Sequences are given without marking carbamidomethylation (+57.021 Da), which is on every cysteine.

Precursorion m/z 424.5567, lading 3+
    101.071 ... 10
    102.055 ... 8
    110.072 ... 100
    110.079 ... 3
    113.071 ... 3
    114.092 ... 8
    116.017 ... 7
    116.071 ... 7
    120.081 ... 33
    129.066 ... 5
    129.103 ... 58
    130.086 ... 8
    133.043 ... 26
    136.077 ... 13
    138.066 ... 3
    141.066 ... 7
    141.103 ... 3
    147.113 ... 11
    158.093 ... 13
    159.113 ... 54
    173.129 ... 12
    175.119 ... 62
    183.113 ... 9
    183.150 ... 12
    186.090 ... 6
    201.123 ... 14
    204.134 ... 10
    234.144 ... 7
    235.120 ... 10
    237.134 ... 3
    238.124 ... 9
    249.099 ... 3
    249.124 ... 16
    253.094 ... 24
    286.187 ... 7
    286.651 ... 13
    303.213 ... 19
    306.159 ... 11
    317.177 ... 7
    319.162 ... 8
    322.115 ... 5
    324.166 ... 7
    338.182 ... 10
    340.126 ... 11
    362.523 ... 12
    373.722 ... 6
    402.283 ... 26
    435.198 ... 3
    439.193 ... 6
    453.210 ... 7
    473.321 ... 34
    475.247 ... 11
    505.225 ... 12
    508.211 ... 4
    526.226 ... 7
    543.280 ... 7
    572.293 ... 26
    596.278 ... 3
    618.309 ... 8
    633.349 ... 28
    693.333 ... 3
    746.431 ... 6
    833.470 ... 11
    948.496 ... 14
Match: SVHDSLCAVKR
Certainty: almost certain
Other candidates: none
Modified residues: only the fixed ones
Elemental formula: C52H90N18O17S
Error: +2.4 ppm
Share of listed intensity explained: 61%
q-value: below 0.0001
Protein: T-complex protein 1 subunit alpha (NCU04448, Q7RWB8)
Residues the ladder does not order: S1-V2
Ions assigned: imm H = 110.072; imm C(cam) = 133.043; y1-NH3 = 158.093; a2 = 159.113; int(SL-CO) = 173.129; y1 = 175.119; int(SL-H2O) = 183.113; int(SL) = 201.123; int(VH) = 237.134; int(HD) = 253.094; y2-NH3 = 286.187; y2 = 303.213; b3-H2O = 306.159; y5^2 = 317.177; int(HDS-H2O) = 322.115; b3 = 324.166; int(HDS) = 340.126; y9^3 = 362.523; y6^2 = 373.722; y3 = 402.283; b4 = 439.193; int(HDSL) = 453.210; y4 = 473.321; b5-H2O = 508.211; b5 = 526.226; y9^2 = 543.280; y5 = 633.349; y6 = 746.431; y7 = 833.470; y8 = 948.496

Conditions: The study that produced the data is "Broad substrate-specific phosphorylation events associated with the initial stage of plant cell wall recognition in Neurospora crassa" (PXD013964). The sample comes from Neurospora crassa. Sample details: strain: FGSC 2489; genotype: wild type; medium: Vogel's salts, pre-grown on 2% sucrose; treatment: D-galacturonic acid + L-rhamnose; dose: 1 mM each; time: 2 minute. The peptides result from digestion with trypsin. Acquisition was done on Q Exactive.